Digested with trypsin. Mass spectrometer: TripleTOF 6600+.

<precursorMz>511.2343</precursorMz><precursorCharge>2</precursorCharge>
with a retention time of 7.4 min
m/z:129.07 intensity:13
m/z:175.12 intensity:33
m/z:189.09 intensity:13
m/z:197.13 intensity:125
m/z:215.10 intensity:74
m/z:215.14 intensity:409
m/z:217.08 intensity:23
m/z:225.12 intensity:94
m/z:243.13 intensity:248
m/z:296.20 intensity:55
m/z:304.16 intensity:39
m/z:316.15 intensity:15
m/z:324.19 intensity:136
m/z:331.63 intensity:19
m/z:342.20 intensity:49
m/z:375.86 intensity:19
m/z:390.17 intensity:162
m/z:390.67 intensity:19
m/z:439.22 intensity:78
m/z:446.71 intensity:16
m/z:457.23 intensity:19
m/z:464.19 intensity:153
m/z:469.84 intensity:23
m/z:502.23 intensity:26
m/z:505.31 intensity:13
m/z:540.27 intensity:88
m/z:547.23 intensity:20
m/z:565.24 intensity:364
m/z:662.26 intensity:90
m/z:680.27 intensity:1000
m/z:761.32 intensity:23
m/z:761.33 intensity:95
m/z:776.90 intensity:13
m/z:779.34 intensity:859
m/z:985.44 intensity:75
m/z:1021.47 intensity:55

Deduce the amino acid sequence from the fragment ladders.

The precursor is at m/z 511.2343, its charge is 2+, and its neutral mass is 1020.454 Da.

Reading the y ions from the C-terminus, with water plus a proton (19.018) as the start:
y1 175.12: +156.10 = R
y2 304.16: +129.04 = E
y3 464.19: +160.03 = C(+57.02)
y4 565.24: +101.05 = T
y5 680.27: +115.03 = D
y6 779.34: +99.07 = V
The whole peptide (MH+) lies 242.12 above the last y ion, matching a gap (could be E + L/I, or K + N, or N + Q, in either order)

b series, read from the N-terminus, beginning at a proton (1.007):
b2 243.13: +242.12 = a gap (could be E + L/I, or K + N, in either order)
b3 342.20: +99.07 = V
b4 457.23: +115.03 = D

Putting the steps together: {242.12}VDTC[Carbamidomethyl]ER. This is not a full sequence.

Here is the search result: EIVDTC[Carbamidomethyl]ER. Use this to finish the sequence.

242.12 = EI (calculated 242.127)
The whole peptide comes to 1020.455 Da, against 1020.454 measured.

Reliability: 99%
Marked peaks: y1 175.12, y2 304.16, y3 464.19, y4 565.24, y5 680.27, y6 779.34, y6 2+ 390.17, y7 2+ 446.71, b2 243.13, b3 342.20, b4 457.23, y4-H2O 547.23, y5-H2O 662.26, y5-H2O 2+ 331.63, y6-H2O 761.32, b2-H2O 225.12, b3-H2O 324.19, b4-H2O 439.22, b5-H2O 540.27, a2 215.14, p-H2O 2+ 502.23, p 1021.47, DT-CO internal 189.09, DT internal 217.08, VDT internal 316.15